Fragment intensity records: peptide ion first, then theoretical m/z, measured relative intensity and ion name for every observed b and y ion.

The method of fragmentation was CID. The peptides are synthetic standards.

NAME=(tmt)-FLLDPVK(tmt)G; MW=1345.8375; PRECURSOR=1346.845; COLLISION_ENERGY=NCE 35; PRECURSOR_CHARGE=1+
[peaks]
433.297: 5 (y(2))
490.323: 5 (b(2))
532.366: 1 (y(3))
603.407: 6 (b(3))
629.418: 100 (y(4))
718.434: 67 (b(4))
744.445: 7 (y(5))
815.486: 2 (b(5))
857.529: 3 (y(6))
914.555: 8 (b(6))
970.613: 6 (y(7))
1271.813: 30 (b(7))

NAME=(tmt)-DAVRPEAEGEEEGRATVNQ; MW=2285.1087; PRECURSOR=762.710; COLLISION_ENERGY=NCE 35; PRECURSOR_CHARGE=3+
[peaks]
261.119: 5 (y(2))
336.206: 14 (b(4) 2+)
345.197: 32 (b(1))
360.188: 5 (y(3))
384.732: 7 (b(5) 2+)
416.234: 16 (b(2))
449.253: 20 (b(6) 2+)
461.235: 5 (y(4))
484.772: 11 (b(7) 2+)
502.244: 2 (y(9) 2+)
515.303: 14 (b(3))
532.273: 11 (y(5))
549.293: 61 (b(8) 2+)
577.804: 9 (b(9) 2+)
642.325: 84 (b(10) 2+)
659.797: 14 (y(12) 2+)
671.404: 25 (b(4))
688.374: 14 (y(6))
706.846: 57 (b(11) 2+)
745.395: 100 (y(7))
771.368: 36 (b(12) 2+)
799.878: 16 (b(13) 2+)
808.363: 11 (y(15) 2+)
874.438: 34 (y(8))
877.929: 7 (b(14) 2+)
886.414: 5 (y(16) 2+)
897.499: 7 (b(6))
913.448: 18 (b(15) 2+)
935.948: 14 (y(17) 2+)
963.971: 16 (b(16) 2+)
968.536: 14 (b(7))
971.467: 64 (y(18) 2+)
1003.480: 20 (y(9))
1013.506: 9 (b(17) 2+)
1070.527: 34 (b(18) 2+)
1132.523: 5 (y(10))
1154.600: 2 (b(9))
1189.544: 27 (y(11))
1318.587: 2 (y(12))
1389.624: 11 (y(13))
1615.719: 7 (y(15))

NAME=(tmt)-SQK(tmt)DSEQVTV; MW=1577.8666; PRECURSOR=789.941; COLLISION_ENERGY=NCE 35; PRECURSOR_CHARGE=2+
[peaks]
502.792: 3 (b(5) 2+)
567.814: 22 (y(8) 2+)
575.304: 2 (y(5))
631.343: 86 (b(7) 2+)
662.336: 1 (y(6))
680.877: 100 (b(8) 2+)
731.401: 43 (b(9) 2+)
802.519: 1 (b(3))
917.546: 9 (b(4))
1004.578: 1 (b(5))
1133.620: 4 (b(6))
1134.620: 3 (y(8))
1261.679: 3 (b(7))
1262.679: 2 (y(9))
1360.747: 1 (b(8))

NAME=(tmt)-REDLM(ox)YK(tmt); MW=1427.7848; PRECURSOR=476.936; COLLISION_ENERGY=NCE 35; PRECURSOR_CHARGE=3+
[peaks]
258.161: 3 (b(2) 2+)
315.674: 100 (b(3) 2+)
372.216: 6 (b(4) 2+)
376.276: 12 (y(1))
539.339: 19 (y(2))
799.459: 12 (y(4))

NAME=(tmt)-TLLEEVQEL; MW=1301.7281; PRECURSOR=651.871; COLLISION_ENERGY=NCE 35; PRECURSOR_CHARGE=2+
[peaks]
261.145: 12 (y(2))
389.203: 21 (y(3))
444.302: 6 (b(2))
488.271: 9 (y(4))
557.386: 12 (b(3))
617.314: 9 (y(5))
686.429: 18 (b(4))
746.357: 6 (y(6))
815.471: 35 (b(5))
914.540: 100 (b(6))
1042.598: 65 (b(7))
1171.641: 6 (b(8))

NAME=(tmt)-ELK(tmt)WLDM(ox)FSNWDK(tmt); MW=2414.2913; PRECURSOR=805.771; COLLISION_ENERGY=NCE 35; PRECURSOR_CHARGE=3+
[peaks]
376.276: 21 (y(1))
491.303: 8 (y(2))
508.321: 4 (b(4) 2+)
564.863: 12 (b(5) 2+)
622.376: 100 (b(6) 2+)
677.382: 8 (y(3))
695.894: 8 (b(7) 2+)
769.428: 4 (b(8) 2+)
791.425: 8 (y(4))
869.966: 8 (b(10) 2+)
878.457: 12 (y(5))
963.005: 4 (b(11) 2+)
1020.519: 25 (b(12) 2+)
1025.525: 4 (y(6))
1172.561: 12 (y(7))

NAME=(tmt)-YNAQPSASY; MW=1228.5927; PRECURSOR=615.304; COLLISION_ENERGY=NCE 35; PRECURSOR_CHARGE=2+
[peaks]
182.081: 2 (y(1))
269.113: 14 (y(2))
340.150: 2 (y(3))
507.276: 3 (b(2))
524.235: 100 (y(5))
578.314: 3 (b(3))
652.294: 2 (y(6))
706.372: 91 (b(4))
890.457: 5 (b(6))
961.494: 28 (b(7))
1048.526: 2 (b(8))

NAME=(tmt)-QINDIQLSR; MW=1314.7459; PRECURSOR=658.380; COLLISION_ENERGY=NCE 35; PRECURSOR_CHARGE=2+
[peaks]
262.151: 1 (y(2))
358.229: 18 (b(1))
375.235: 2 (y(3))
471.313: 9 (b(2))
503.294: 4 (y(4))
585.356: 5 (b(3))
616.378: 100 (y(5))
700.383: 99 (b(4))
731.405: 3 (y(6))
813.467: 11 (b(5))
845.448: 11 (y(7))
941.525: 15 (b(6))
958.532: 19 (y(8))
1054.609: 8 (b(7))
1141.641: 7 (b(8))

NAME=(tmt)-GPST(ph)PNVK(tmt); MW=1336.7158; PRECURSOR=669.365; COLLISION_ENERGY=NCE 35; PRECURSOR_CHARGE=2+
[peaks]
287.192: 3 (b(1))
376.276: 10 (y(1))
471.276: 2 (b(3))
475.344: 5 (y(2))
526.273: 2 (y(7) 2+)
589.387: 2 (y(3))
652.290: 9 (b(4))
686.440: 100 (y(4))
863.386: 2 (b(6))
962.455: 4 (b(7))
1051.539: 1 (y(7))

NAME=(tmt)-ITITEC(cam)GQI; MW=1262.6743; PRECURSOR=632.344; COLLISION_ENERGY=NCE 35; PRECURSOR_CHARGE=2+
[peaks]
260.160: 5 (y(2))
317.182: 8 (y(3))
343.254: 14 (b(1))
444.302: 8 (b(2))
477.213: 27 (y(4))
557.386: 100 (b(3))
606.255: 46 (y(5))
658.434: 84 (b(4))
707.303: 30 (y(6))
787.476: 73 (b(5))
820.387: 5 (y(7))
921.435: 5 (y(8))
947.507: 41 (b(6))
1004.528: 16 (b(7))
1132.587: 5 (b(8))